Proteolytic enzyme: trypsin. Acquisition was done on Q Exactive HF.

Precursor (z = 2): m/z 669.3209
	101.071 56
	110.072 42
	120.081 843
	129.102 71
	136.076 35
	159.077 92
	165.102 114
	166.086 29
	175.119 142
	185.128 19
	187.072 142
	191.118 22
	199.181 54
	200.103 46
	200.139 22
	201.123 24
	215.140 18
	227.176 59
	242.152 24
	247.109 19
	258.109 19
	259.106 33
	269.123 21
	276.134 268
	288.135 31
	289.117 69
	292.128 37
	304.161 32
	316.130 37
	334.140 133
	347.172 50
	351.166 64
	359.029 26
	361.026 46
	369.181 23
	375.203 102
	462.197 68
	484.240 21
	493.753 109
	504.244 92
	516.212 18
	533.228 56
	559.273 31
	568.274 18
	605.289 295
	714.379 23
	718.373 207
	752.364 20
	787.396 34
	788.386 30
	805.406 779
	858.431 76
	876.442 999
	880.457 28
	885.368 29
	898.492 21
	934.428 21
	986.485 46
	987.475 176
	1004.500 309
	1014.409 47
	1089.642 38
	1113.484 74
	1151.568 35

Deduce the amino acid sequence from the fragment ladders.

Since the precursor at m/z 669.3209 has charge 2+, its neutral mass is 1336.627 Da.

The y ladder begins at 19.018 (water plus a proton) and is read from the C-terminus:
y1 175.119: +156.101 = R
y2 304.161: +129.042 = E
y3 375.203: +71.042 = A
y4 504.244: +129.041 = E
y5 605.289: +101.045 = T
y6 718.373: +113.084 = L/I
y7 805.406: +87.033 = S
y8 876.442: +71.036 = A
y9 1004.500: +128.058 = Q
y10 1151.568: +147.068 = F
Whole peptide (MH+) minus the last y ion: 186.07 = a gap (could be W, or A + D, or E + G, in either order)

b ladder (N-terminus first), start = proton (1.007):
b 187.072: +186.065 = a gap (could be W, or A + D, or E + G, in either order)
b 334.140: +147.068 = F
b 462.197: +128.057 = Q

What the steps support is [gap 186.065]FQASLTEAER; they leave the rest open. Mass does not tell L from I, so L stands for either.

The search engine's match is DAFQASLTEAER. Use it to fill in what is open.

DA accounts for the 186.065 gap (calc. 186.064).
Its calculated mass is 1336.626 Da, and the precursor gives 1336.627.

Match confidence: high, 99%
Peak identities:
101.071 → immonium Q
120.081 → immonium F
159.077 → a2
175.119 → y1
187.072 → b2
200.103 → internal QA
201.123 → internal SL
215.140 → internal LT
276.134 → internal FQ
304.161 → y2
316.130 → b3-H2O
334.140 → b3
347.172 → internal AFQ
375.203 → y3
462.197 → b4
493.753 → y9-H2O²⁺
504.244 → y4
516.212 → b5-NH3
605.289 → y5
718.373 → y6
787.396 → y7-H2O
788.386 → y7-NH3
805.406 → y7
858.431 → y8-H2O
876.442 → y8
986.485 → y9-H2O
987.475 → y9-NH3
1004.500 → y9
1151.568 → y10